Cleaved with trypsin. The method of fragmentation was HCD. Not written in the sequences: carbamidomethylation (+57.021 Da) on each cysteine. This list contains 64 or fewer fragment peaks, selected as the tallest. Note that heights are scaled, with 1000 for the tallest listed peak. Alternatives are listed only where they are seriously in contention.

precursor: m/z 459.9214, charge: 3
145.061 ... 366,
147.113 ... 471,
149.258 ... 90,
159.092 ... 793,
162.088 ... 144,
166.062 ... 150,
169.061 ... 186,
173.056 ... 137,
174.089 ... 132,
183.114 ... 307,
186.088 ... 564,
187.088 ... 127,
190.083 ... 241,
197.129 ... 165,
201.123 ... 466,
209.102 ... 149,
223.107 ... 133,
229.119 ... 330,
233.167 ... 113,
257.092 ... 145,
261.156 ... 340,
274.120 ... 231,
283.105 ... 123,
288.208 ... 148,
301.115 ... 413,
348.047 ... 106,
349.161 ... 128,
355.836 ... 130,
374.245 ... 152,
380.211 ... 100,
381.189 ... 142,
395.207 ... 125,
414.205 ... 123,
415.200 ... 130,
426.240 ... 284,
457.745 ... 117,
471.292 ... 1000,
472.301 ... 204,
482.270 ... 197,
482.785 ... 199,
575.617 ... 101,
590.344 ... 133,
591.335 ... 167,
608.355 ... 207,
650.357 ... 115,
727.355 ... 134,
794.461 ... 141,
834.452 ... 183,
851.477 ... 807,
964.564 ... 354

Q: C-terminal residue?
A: K = lysine.

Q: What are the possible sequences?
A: LDGQIGSVHPINK (confidence 0.99)

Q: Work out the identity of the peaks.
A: y4 471.292, y8 851.477, GQ internal 186.088, y1 147.113, a2 201.123, DGQ internal 301.115, GS internal 145.061, y9 964.564, y2 261.156, b2 229.119, y8^2+ 426.240, y5 608.355, y9^2+ 482.785, y8-17 834.452, y5-17 591.335, y3 374.245, GSVH internal 381.189, y7 794.461, DG internal 173.056, b4 414.205

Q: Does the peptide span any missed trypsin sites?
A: Count: 0.

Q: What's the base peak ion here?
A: Peak m/z 471.292 -> y4: the last 4 residues (PINK), charge 1+.

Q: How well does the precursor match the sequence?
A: By calculation the m/z is 459.9210, which means an error of +0.8 ppm.

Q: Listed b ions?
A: b2 and b4.